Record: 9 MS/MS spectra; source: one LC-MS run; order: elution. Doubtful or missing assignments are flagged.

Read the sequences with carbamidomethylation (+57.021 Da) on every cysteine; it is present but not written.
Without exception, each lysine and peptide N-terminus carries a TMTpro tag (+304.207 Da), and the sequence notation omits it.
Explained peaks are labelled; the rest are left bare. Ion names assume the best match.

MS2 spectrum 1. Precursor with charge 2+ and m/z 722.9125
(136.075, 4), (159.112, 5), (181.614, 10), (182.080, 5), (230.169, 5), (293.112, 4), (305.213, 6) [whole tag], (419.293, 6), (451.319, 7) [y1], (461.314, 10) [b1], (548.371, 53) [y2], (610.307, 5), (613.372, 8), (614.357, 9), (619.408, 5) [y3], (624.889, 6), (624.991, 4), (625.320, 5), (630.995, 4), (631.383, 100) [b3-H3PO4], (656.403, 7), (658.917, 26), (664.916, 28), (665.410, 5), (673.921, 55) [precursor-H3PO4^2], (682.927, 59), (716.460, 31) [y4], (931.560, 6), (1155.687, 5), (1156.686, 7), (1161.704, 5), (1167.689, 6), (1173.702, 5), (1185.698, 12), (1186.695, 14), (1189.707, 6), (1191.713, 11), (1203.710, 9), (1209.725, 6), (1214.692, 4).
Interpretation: RST(+79.97)PAPK
Confidence: likely, 65%
Next best: RS(+79.97)TPAPK [unlikely, 35%]
The fragments leave the site open.
Measured neutral mass: 1443.810 Da

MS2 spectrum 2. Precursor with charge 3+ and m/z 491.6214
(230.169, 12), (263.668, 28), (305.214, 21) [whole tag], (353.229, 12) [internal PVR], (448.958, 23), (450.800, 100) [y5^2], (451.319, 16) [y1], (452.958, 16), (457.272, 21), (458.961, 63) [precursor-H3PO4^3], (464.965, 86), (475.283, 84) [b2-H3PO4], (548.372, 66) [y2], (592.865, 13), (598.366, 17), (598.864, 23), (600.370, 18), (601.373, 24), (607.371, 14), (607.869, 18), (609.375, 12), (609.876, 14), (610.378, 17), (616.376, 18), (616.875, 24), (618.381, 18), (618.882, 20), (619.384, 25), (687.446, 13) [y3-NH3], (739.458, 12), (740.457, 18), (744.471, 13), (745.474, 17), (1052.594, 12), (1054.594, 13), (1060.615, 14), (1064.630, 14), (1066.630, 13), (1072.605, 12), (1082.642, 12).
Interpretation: ST(+79.97)PVRPK
Confidence: likely, 70%
Next best: S(+79.97)TPVRPK [unlikely, 25%]
The fragments leave the site open.
Measured neutral mass: 1471.842 Da

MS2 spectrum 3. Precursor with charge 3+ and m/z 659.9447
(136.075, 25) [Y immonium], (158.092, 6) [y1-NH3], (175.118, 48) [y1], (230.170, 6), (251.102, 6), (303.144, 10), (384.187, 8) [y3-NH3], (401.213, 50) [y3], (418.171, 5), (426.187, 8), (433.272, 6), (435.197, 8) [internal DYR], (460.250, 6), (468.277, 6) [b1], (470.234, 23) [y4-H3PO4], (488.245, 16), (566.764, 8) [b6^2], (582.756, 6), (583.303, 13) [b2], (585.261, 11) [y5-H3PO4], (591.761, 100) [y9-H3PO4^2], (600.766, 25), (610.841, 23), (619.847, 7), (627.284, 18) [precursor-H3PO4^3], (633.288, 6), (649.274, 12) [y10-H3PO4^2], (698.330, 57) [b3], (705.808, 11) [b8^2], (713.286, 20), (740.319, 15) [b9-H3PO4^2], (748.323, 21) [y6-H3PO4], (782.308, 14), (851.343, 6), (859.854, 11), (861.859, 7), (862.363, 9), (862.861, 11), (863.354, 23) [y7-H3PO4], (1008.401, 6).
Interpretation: YDDYRDYDS(+79.97)PER
Confidence: confident, 99%
PTMs: phosphorylation on S9; Chemical formula: C76[13C]7H118N19[15N]2O33P; Theoretical neutral mass: 1976.8114 Da; Error: +0.4 ppm; Measured neutral mass: 1976.812 Da

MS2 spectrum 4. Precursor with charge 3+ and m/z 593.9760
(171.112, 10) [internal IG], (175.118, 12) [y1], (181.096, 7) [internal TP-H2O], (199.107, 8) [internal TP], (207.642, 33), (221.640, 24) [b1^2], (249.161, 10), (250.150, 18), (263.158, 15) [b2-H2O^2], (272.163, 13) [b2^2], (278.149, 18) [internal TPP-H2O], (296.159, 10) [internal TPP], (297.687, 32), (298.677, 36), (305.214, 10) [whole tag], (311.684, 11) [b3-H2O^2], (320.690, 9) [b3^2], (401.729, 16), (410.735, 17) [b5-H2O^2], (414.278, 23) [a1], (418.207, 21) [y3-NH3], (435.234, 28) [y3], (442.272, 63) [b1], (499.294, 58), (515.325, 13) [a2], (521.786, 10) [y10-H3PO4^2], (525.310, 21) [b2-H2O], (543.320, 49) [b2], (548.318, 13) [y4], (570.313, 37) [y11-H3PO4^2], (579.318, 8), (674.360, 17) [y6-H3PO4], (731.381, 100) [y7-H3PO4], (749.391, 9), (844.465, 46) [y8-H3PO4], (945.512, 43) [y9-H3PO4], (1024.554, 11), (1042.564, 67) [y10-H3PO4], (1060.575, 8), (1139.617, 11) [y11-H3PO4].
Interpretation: HTPPTIGGS(+79.97)LPYR
Confidence: probable, 95%
PTMs: phosphorylation on S9; Chemical formula: C71[13C]7H124N19[15N]2O24P; Theoretical neutral mass: 1778.9041 Da; Error: +1.1 ppm; Measured neutral mass: 1778.906 Da

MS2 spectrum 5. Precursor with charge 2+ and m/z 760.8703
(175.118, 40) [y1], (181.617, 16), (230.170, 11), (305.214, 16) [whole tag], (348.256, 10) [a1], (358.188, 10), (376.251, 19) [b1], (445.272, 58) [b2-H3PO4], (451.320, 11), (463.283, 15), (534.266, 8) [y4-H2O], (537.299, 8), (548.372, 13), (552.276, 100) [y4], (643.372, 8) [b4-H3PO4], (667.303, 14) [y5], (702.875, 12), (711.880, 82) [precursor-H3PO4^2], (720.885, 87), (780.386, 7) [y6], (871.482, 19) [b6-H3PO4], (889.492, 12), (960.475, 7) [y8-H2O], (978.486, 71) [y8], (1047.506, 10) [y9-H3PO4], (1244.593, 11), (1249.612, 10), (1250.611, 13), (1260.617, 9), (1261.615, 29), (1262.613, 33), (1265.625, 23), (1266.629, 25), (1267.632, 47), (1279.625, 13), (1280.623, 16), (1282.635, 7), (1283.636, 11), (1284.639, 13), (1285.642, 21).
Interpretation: AS(+79.97)PTLDFTER
Confidence: confident, 98%
PTMs: phosphorylation on S2; Chemical formula: C57[13C]7H103N14[15N]2O24P; Theoretical neutral mass: 1519.7244 Da; Error: +1.1 ppm; Measured neutral mass: 1519.726 Da

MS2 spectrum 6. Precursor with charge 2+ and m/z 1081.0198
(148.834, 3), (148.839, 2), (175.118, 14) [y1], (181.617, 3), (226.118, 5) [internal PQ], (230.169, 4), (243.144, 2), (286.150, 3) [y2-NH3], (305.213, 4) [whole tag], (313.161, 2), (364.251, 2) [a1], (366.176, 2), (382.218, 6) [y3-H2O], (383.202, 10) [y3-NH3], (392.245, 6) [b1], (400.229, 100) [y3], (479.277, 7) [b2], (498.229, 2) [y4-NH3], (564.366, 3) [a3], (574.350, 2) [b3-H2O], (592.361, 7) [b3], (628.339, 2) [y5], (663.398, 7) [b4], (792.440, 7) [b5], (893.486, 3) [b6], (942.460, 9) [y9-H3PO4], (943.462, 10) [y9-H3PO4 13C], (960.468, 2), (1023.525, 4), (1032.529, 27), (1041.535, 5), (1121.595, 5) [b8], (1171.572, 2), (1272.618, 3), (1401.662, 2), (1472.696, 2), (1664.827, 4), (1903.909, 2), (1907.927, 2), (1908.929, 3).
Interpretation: SSLAETLDS(+79.97)TGSLDPQR
Confidence: possible, 40%
Next best: SSLAETLDSTGS(+79.97)LDPQR [unlikely, 35%]; SSLAETLDST(+79.97)GSLDPQR [unlikely, 25%]
The fragments leave the site open.
Measured neutral mass: 2160.025 Da

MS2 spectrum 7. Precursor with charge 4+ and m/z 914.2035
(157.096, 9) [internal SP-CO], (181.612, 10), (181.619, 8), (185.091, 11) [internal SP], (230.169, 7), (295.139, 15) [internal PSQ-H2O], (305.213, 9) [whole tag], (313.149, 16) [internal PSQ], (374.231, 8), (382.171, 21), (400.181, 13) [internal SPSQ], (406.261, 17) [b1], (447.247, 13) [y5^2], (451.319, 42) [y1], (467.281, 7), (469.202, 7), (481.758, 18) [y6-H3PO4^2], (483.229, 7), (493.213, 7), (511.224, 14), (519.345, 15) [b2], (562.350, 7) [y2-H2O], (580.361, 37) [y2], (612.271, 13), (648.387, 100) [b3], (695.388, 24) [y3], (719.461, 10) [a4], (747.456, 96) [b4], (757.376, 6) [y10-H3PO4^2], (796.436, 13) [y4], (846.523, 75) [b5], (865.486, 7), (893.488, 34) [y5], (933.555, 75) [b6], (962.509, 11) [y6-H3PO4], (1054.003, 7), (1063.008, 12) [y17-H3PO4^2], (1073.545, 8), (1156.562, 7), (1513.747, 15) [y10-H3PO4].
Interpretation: TLEVVSPSQSVTGSAGHTPYYQS(+79.97)PTDEK
Confidence: confident, 99%
PTMs: phosphorylation on S23; Chemical formula: C144[13C]14H248N35[15N]4O57P; Theoretical neutral mass: 3652.7795 Da; Error: +1.5 ppm; Measured neutral mass: 3652.785 Da

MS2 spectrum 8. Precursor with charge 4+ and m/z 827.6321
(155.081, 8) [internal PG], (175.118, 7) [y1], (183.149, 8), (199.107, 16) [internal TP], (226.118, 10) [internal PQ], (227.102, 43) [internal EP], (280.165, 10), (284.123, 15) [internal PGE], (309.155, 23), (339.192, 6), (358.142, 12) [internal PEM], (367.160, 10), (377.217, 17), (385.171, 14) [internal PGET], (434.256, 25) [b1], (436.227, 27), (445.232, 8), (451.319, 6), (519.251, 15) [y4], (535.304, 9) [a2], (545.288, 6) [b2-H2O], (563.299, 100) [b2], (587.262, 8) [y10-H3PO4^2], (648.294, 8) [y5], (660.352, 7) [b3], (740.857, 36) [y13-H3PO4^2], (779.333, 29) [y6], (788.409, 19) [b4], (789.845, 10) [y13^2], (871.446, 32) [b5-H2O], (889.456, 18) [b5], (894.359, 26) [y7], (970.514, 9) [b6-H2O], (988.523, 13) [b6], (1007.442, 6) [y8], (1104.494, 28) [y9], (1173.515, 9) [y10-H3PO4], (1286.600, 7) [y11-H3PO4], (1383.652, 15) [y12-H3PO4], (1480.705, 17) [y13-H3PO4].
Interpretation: EEPQTVPEMPGETPPLS(+79.97)PIDMESQER
Confidence: confident, 99%
PTMs: phosphorylation on S17; Chemical formula: C131[13C]7H221N32[15N]2O53PS2; Theoretical neutral mass: 3306.4998 Da; Error: -0.1 ppm; Measured neutral mass: 3306.499 Da

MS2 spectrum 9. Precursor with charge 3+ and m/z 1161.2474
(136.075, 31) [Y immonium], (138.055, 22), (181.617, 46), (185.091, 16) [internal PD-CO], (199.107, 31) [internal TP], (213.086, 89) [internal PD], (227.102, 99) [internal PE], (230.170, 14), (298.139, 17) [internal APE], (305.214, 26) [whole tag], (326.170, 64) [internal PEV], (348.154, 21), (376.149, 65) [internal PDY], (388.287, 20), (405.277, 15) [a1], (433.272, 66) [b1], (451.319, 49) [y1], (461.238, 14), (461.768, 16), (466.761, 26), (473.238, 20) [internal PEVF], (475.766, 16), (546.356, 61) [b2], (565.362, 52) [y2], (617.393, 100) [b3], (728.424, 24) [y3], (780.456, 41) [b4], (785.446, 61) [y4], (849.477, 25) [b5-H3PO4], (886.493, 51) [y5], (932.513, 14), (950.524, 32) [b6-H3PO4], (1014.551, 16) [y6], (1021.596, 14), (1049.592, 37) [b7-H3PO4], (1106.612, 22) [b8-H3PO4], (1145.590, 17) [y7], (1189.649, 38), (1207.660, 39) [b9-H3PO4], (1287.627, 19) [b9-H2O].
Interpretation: QLAYS(+79.97)TVGTPDYIAPEVFMQTGYNK
Confidence: probable, 90%
Next best: QLAYST(+79.97)VGTPDYIAPEVFMQTGYNK [unlikely, 10%]
The fragments leave the site open.
PTMs: phosphorylation on S5; Chemical formula: C143[13C]14H240N31[15N]4O49PS; Theoretical neutral mass: 3480.7174 Da; Error: +0.9 ppm; Measured neutral mass: 3480.720 Da

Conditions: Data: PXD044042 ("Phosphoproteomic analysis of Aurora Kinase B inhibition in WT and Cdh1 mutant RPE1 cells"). Taxon: Homo sapiens. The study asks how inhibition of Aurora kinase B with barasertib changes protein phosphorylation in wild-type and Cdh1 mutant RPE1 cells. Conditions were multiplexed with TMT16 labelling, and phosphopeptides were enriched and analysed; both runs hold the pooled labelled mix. Urea lysis, reduction/alkylation, LysC/trypsin digestion, TMT16 labelling, pooling, Fe-NTA phosphopeptide enrichment, StageTip desalting; hrMS2 on Orbitrap Eclipse (flow-through fractionated by basic reverse phase for RTS-SPS-MS3). Conditions of this sample: strain: RPE1; material: cells; tmt mix: wild type and Cdh1 mutant, barasertib and untreated. The peptides result from digestion with trypsin. How were the spectra acquired? On Orbitrap Eclipse, using HCD.